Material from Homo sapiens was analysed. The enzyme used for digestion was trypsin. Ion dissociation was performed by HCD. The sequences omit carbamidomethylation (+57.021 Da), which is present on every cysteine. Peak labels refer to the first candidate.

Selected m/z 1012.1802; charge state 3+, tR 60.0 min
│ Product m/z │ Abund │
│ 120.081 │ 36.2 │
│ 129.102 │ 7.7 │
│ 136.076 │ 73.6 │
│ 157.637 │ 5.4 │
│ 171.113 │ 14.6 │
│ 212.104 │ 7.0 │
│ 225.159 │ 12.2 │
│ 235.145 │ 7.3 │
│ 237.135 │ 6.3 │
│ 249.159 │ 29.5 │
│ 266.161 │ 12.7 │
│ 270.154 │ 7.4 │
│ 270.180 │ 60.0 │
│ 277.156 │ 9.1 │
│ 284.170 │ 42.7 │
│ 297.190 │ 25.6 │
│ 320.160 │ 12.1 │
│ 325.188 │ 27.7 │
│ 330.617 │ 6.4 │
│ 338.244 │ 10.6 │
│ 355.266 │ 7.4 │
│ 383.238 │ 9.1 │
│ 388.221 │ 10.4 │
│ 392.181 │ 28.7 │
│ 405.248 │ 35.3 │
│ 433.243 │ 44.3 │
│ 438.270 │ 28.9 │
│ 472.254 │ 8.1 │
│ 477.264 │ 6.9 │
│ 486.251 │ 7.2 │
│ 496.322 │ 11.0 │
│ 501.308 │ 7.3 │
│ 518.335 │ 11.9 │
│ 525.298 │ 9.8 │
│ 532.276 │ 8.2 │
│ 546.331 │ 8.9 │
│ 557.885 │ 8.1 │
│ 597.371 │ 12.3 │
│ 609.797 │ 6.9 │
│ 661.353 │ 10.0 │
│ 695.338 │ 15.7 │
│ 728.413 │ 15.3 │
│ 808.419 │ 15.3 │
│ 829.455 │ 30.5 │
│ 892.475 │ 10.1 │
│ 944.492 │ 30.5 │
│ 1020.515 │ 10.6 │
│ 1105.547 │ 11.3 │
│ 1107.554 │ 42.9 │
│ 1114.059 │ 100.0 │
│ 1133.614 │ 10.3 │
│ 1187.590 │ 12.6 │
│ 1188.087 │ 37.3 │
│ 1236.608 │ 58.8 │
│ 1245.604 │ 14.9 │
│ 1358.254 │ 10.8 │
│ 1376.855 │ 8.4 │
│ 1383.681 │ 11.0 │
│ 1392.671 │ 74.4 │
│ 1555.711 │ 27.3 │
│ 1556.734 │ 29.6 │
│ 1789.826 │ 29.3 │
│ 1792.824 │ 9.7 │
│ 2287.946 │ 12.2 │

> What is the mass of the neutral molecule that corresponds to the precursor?
3033.519 Da, found by subtracting 1.00728 from the m/z and multiplying the difference by 3.

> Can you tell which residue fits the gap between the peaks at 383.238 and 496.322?
For a gap of 113.084, the match is leucine or isoleucine (L/I), with residue mass 113.084.

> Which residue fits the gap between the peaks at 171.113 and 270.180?
That is a gap of 99.067, so it matches valine (V) (residue mass 99.068).

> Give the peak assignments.
120.081 F immonium, 129.102 y1-H2O, 136.076 Y immonium, 171.113 b2, 212.104 int PGG, 237.135 int VH, 249.159 int YI-CO, 266.161 y2-H2O, 270.180 b3, 277.156 int YI, 284.170 y2, 320.160 int GVY, 325.188 int PGGI, 383.238 y3, 392.181 int YID, 405.248 a4, 433.243 b4, 438.270 int PGGIL, 496.322 y4, 518.335 a5, 525.298 int PGGILS, 546.331 b5, 597.371 y5, 609.797 y10-H2O(2+), 661.353 b6, 728.413 y6, 808.419 b7, 829.455 y7, 944.492 y8, 1105.547 y20-NH3(2+), 1107.554 y9, 1114.059 y20(2+), 1187.590 y21(2+), 1236.608 y10, 1392.671 y12, 1789.826 y15

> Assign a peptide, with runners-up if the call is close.
1. LGVYIDFPGGILSFYGVEYDTMTLVHK | 99%